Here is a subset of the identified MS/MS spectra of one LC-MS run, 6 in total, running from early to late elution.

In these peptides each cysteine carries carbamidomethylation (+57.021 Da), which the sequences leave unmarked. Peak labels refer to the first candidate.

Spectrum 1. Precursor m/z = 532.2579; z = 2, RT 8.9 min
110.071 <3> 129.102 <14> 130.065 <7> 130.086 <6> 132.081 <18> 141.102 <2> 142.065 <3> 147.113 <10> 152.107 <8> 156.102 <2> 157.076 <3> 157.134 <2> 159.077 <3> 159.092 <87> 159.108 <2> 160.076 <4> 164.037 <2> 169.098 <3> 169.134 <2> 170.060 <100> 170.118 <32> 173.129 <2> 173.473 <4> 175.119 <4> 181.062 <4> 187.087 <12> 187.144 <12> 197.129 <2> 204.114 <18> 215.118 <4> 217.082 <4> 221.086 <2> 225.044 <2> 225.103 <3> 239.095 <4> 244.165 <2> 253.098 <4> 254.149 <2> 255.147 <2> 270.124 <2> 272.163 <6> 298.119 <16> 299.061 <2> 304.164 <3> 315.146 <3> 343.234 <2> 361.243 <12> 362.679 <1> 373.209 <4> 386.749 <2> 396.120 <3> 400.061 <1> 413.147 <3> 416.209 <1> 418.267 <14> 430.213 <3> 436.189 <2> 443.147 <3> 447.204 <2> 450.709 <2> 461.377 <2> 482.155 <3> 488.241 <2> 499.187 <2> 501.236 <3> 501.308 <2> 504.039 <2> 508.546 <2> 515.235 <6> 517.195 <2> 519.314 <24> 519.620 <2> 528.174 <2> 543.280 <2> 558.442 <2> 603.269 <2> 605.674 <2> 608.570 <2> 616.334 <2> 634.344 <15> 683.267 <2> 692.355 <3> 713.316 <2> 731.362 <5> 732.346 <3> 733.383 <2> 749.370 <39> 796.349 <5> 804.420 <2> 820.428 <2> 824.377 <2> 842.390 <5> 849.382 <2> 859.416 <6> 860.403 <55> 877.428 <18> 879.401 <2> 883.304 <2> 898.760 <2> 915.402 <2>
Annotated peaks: y(1) +K = 147.113, y(2) +K[+86.0368] = 361.243, y(3) +G = 418.267, y(4) +T = 519.314, y(5) +D = 634.344, y(6) +D = 749.370, y(7) +Q = 877.428, b(2) +WQ = 315.146, y(1)-H2O = 129.102, y(1)-NH3 = 130.086, y(2)-H2O = 343.234, y(4)-H2O = 501.308, y(5)-H2O = 616.334, y(6)-H2O = 731.362, y(6)-NH3 = 732.346, y(7)-H2O = 859.416, y(7)-NH3 = 860.403, y(7)-H2O++ = 430.213, b(2)-NH3 = 298.119, b(3)-NH3 = 413.147, b(4)-NH3 = 528.174, TG internal = 159.077, DT internal = 217.082, GK[+86.0368]-CO internal = 244.165, GK[+86.0368] internal = 272.163, TGK[+86.0368] internal = 373.209, W immonium = 159.092
Matches:
1. WQDDTGK[+86.0368]K (good)
Calculated mass: 1062.4982 Da
Bond coverage: 7 of 7
Species: Mus musculus
Residues whose order the peaks leave open: none

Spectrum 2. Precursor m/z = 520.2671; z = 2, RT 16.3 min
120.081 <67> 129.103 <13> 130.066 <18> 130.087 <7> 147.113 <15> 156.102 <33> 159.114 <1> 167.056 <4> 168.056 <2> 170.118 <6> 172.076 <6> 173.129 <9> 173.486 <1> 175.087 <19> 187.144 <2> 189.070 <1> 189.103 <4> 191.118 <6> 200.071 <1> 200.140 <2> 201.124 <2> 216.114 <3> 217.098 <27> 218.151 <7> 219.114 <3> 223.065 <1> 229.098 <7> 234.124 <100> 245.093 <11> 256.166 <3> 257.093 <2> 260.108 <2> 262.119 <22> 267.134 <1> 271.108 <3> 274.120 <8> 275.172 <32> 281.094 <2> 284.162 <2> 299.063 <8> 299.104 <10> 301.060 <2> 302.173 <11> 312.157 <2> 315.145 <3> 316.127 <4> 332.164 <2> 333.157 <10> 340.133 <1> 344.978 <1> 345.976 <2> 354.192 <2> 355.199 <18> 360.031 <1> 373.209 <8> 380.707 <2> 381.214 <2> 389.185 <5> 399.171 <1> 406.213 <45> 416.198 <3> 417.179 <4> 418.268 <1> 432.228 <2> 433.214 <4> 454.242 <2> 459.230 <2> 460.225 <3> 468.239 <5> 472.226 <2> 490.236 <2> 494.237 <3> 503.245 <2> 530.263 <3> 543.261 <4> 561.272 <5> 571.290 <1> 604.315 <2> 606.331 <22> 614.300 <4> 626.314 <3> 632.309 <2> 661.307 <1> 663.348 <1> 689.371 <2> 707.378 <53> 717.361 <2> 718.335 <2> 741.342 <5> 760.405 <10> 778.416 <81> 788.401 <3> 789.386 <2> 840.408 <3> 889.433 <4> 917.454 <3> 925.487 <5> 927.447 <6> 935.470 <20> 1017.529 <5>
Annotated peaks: y(1) +K = 147.113, y(2) +A = 218.151, y(3) +G = 275.172, y(4) +M = 406.213, y(5) +K[+72.0211] = 606.331, y(6) +T = 707.378, y(6)++ = 354.192, y(7) +A = 778.416, y(8) +F = 925.487, b(2) +NF = 262.119, b(3) +A = 333.157, y(1)-H2O = 129.103, y(1)-NH3 = 130.087, y(2)-H2O = 200.140, y(2)-NH3 = 201.124, y(4)-NH3 = 389.185, y(6)-H2O = 689.371, y(7)-H2O = 760.405, y(7)-H2O++ = 380.707, y(8)-H2O++ = 454.242, b(2)-NH3 = 245.093, b(3)-H2O = 315.145, b(3)-NH3 = 316.127, b(4)-H2O = 416.198, b(4)-NH3 = 417.179, a(2) = 234.124, MG internal = 189.070, FA-CO internal = 191.118, FA internal = 219.114, MGA internal = 260.108, TK[+72.0211]-H2O internal = 284.162, TK[+72.0211] internal = 302.173, K[+72.0211]M internal = 332.164, ATK[+72.0211]-H2O internal = 355.199, ATK[+72.0211] internal = 373.209, TK[+72.0211]M internal = 433.214, K[+72.0211]MGA internal = 460.225, TK[+72.0211]MG internal = 490.236, F immonium = 120.081
Matches:
1. NFATK[+72.0211]MGAK (good)
Calculated mass: 1038.5168 Da
Bond coverage: 8 of 8
Species: Mus musculus
Residues whose order the peaks leave open: none

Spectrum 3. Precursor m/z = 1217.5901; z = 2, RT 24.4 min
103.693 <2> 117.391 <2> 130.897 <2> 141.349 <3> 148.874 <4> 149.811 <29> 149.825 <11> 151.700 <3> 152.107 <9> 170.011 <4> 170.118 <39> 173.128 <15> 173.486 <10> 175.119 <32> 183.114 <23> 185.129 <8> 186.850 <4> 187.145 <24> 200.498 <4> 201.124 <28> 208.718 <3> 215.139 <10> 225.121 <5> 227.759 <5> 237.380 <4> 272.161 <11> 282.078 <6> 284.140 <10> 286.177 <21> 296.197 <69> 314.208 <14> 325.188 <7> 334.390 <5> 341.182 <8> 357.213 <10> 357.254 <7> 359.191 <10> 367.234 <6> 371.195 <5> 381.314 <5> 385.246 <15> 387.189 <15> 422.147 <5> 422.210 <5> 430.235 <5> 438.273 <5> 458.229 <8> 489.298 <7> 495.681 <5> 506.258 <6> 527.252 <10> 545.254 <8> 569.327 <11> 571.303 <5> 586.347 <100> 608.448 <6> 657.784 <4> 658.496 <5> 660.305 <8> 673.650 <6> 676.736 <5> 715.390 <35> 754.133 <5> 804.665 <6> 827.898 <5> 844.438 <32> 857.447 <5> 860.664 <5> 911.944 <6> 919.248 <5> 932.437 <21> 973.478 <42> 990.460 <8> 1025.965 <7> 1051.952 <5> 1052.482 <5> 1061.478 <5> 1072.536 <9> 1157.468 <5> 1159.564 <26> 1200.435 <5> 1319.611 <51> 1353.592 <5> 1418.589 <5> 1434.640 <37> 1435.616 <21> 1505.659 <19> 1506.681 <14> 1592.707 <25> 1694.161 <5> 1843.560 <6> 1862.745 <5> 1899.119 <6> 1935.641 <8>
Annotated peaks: y(1) +R = 175.119, y(3) +WK = 489.298, y(4) +P = 586.347, y(5) +E = 715.390, y(6) +E = 844.438, y(7) +E = 973.478, y(8) +V = 1072.536, y(9) +S = 1159.564, y(10) +C = 1319.611, y(10)++ = 660.305, y(11) +D = 1434.640, y(12) +A = 1505.659, y(13) +S = 1592.707, y(15)++ +GK[+86.0368] = 932.437, b(2) +VT = 201.124, b(3) +L = 314.208, b(4) +A = 385.246, b(6) +AN[+0.9840] = 571.303, y(4)-NH3 = 569.327, y(18)-NH3++ = 1052.482, b(2)-H2O = 183.114, b(3)-H2O = 296.197, b(4)-H2O = 367.234, b(5)-H2O = 438.273, a(2) = 173.128, LA internal = 185.129, TL-CO internal = 187.145, TL internal = 215.139, GK[+86.0368] internal = 272.161, PW internal = 284.140, TLA internal = 286.177, GK[+86.0368]S-H2O internal = 341.182, TLAA internal = 357.213, GK[+86.0368]S internal = 359.191, LAAN[+0.9840] internal = 371.195, N[+0.9840]GK[+86.0368] internal = 387.189, AN[+0.9840]GK[+86.0368] internal = 458.229
Matches:
1. VTLAAN[+0.9840]GK[+86.0368]SADCSVEEEPWKR (good)
2. VTLAANGK[+86.0368]SADCSVEEEPWKR selected as M+1 (speculative)
Calculated mass: 2433.1482 Da
Bond coverage: 16 of 20
Species: Mus musculus
Residues whose order the peaks leave open: V1-T2, A5-N6, G7-K8, W19-K20

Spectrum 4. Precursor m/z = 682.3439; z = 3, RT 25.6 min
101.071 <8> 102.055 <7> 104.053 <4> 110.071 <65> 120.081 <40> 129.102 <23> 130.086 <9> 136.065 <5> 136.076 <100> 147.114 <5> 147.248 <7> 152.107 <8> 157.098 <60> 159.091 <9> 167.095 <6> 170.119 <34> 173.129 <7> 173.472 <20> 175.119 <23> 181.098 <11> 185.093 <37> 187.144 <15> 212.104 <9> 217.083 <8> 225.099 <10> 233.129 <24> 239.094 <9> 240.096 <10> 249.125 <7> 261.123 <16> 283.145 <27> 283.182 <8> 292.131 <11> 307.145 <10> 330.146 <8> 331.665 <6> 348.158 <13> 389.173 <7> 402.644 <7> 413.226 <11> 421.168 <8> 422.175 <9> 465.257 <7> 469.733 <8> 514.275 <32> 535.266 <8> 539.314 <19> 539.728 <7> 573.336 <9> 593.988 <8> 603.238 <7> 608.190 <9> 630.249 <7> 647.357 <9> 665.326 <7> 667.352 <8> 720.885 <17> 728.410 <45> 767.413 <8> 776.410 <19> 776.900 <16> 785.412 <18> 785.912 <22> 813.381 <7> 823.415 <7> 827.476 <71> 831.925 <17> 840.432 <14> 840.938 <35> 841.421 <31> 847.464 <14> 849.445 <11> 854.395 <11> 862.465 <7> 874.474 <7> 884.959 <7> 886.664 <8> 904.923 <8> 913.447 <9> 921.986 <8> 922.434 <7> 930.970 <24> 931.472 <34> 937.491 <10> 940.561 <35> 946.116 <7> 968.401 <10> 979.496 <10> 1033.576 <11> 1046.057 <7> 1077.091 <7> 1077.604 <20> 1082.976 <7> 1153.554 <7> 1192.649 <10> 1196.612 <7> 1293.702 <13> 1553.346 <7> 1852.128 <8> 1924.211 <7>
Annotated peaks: y(1) +R = 175.119, y(3) +HT = 413.226, y(4) +T = 514.275, y(5) +K[+86.0368] = 728.410, y(6) +V = 827.476, y(7) +L = 940.561, y(8) +H = 1077.604, y(8)++ = 539.314, y(9) +D = 1192.649, y(10) +T = 1293.702, y(10)++ = 647.357, y(11)++ +F = 720.885, y(12)++ +E = 785.412, y(13)++ +Q = 849.445, y(14)++ +Y = 930.970, y(15)++ +P = 979.496, b(2) +SP = 185.093, b(3) +Y = 348.158, b(8) = 968.401, y(4)-NH3++ = 249.125, y(12)-H2O++ = 776.410, y(12)-NH3++ = 776.900, y(13)-H2O++ = 840.432, b(3)-H2O = 330.146, a(2) = 157.098, TD internal = 217.083, PY-CO internal = 233.129, PY internal = 261.123, YQ internal = 292.131, Q immonium = 101.071, E immonium = 102.055, H immonium = 110.071, F immonium = 120.081, Y immonium = 136.076, y(12)++ isotope = 785.912, y(14)++ isotope = 931.472
Matches:
1. SPYQEFTDHLVK[+86.0368]THTR (good)
Calculated mass: 2044.0014 Da
Bond coverage: 14 of 15
Species: Mus musculus
Residues whose order the peaks leave open: H14-T15

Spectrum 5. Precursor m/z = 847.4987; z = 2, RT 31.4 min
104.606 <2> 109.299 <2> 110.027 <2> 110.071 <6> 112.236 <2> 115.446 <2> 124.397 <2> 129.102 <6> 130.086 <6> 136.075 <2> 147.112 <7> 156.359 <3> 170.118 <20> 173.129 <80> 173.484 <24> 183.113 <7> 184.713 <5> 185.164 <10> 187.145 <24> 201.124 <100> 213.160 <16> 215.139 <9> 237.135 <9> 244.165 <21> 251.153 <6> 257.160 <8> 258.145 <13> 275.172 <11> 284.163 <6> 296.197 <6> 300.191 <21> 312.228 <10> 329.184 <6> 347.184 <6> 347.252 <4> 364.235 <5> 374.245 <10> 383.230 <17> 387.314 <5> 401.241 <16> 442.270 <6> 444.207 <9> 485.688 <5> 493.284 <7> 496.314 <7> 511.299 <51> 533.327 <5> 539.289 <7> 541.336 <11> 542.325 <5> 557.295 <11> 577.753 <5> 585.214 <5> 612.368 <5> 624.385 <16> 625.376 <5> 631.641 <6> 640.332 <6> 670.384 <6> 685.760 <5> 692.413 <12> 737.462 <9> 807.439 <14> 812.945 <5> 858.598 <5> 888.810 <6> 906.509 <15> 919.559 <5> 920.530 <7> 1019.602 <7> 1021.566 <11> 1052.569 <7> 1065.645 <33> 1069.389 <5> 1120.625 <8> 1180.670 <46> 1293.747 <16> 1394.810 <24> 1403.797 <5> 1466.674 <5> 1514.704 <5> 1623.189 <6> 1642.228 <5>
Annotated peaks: y(1) +K = 147.112, y(2) +Q = 275.172, y(3) +V = 374.245, y(4) +H = 511.299, y(5) +I = 624.385, y(6) +L = 737.462, y(9) +GGK[+86.0368] = 1065.645, y(9)++ = 533.327, y(10) +D = 1180.670, y(11) +L = 1293.747, y(12) +T = 1394.810, b(2) +SL = 201.124, b(3) +V = 300.191, b(4) +T = 401.241, y(1)-H2O = 129.102, y(1)-NH3 = 130.086, y(2)-H2O = 257.160, y(2)-NH3 = 258.145, b(2)-H2O = 183.113, b(4)-H2O = 383.230, b(5)-H2O = 496.314, a(2) = 173.129, LV-CO internal = 185.164, TL-CO internal = 187.145, LV internal = 213.160, TL internal = 215.139, HV internal = 237.135, GGK[+86.0368] internal = 329.184, LIH internal = 364.235, GGK[+86.0368]L internal = 442.270, DGGK[+86.0368] internal = 444.207, H immonium = 110.071
Matches:
1. SLVTLDGGK[+86.0368]LIHVQK (good)
Calculated mass: 1692.9774 Da
Bond coverage: 11 of 14
Species: Mus musculus
Residues whose order the peaks leave open: S1-L2, G7-K9

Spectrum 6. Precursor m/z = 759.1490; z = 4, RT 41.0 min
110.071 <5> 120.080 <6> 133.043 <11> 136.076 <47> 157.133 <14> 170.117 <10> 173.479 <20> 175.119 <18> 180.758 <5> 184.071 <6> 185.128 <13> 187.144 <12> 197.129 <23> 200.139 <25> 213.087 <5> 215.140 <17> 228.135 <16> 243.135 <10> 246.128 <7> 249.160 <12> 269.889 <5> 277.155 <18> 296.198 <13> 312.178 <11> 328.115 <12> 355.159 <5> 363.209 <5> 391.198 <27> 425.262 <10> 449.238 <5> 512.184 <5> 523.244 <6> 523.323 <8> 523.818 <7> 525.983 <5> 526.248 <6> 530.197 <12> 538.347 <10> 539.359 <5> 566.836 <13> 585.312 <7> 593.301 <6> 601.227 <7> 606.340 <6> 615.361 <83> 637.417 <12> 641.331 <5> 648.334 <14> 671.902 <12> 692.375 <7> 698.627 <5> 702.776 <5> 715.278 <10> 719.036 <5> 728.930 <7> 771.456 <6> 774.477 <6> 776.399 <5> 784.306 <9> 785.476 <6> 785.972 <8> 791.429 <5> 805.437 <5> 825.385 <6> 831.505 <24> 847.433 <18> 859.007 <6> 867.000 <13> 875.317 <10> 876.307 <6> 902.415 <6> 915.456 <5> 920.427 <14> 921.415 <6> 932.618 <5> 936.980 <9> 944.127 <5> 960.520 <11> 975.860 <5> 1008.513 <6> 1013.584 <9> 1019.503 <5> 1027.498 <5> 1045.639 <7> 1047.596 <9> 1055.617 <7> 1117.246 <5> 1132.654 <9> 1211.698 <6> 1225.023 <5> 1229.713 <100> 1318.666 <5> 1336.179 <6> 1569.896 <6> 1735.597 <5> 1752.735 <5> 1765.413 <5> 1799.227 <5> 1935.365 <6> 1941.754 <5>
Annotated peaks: y(1) +R = 175.119, y(2) +H = 312.178, y(3) +L = 425.262, y(4) +L = 538.347, y(5) +V = 637.417, y(6) +H = 774.477, y(7) +G = 831.505, y(8) +K[+86.0368] = 1045.639, y(8)++ = 523.323, y(9) +S = 1132.654, y(9)++ = 566.836, y(10) +P = 1229.713, y(10)++ = 615.361, y(11)++ +I = 671.902, y(12)++ +N = 728.930, y(13)++ +L = 785.476, y(14)++ +Y = 867.000, b(2) +LT = 215.140, y(10)-H2O = 1211.698, b(2)-H2O = 197.129, b(3)-H2O = 296.198, b(8)-H2O = 825.385, a(2) = 187.144, LN-CO internal = 200.139, PD internal = 213.087, LN internal = 228.135, IY-CO internal = 249.160, IY internal = 277.155, PDD internal = 328.115, YLN internal = 391.198, PDDMA internal = 530.197, PDDMAA internal = 601.227, PSK[+86.0368]GHV internal = 692.375, H immonium = 110.071, C(cam) immonium = 133.043, Y immonium = 136.076, y(13)++ isotope = 785.972
Matches:
1. LTVPDDMAANCIYLNIPSK[+86.0368]GHVLLHR (good)
Calculated mass: 3032.5576 Da
Bond coverage: 15 of 25
Species: Mus musculus
Residues whose order the peaks leave open: L1-T2, V3-I12

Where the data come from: Sample from Mus musculus. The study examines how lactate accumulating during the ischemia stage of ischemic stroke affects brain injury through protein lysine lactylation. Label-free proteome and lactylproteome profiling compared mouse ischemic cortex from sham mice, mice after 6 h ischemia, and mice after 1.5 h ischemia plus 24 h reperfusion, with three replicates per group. Digestion was done with trypsin. Instrument: Q Exactive Plus (fragmentation by HCD).